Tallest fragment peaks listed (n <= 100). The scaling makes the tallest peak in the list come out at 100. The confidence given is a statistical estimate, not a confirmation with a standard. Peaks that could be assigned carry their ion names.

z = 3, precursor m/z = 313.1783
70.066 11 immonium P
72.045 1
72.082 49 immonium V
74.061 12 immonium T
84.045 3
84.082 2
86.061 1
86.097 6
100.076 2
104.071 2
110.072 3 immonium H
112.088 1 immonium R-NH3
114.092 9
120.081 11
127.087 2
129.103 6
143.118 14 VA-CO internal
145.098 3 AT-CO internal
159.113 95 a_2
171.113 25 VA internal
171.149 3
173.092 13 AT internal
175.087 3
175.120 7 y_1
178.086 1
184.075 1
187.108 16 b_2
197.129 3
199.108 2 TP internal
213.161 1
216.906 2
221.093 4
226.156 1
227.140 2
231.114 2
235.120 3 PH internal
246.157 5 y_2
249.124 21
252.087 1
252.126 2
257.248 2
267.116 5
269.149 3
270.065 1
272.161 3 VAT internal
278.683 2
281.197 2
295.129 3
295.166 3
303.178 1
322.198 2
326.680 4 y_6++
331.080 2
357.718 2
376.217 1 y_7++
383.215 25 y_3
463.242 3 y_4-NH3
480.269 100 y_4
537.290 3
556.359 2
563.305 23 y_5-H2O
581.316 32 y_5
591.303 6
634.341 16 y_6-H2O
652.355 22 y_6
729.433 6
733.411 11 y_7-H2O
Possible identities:
  SVVATPHAR 0.99
Modified residues: none; Formula: C40H68N14O12; Calculated monoisotopic mass: 936.5141 Da; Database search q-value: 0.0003

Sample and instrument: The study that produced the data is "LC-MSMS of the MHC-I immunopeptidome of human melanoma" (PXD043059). The sample analysed here came from Homo sapiens. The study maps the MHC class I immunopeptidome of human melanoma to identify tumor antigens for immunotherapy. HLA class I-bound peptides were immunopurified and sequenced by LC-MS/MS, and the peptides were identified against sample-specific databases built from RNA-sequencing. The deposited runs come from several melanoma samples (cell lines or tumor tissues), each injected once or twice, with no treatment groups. Recorded for this sample: extract: MHC class I immunoprecipitated peptides. Protease: none. Mass spectrometer used: orbitrap.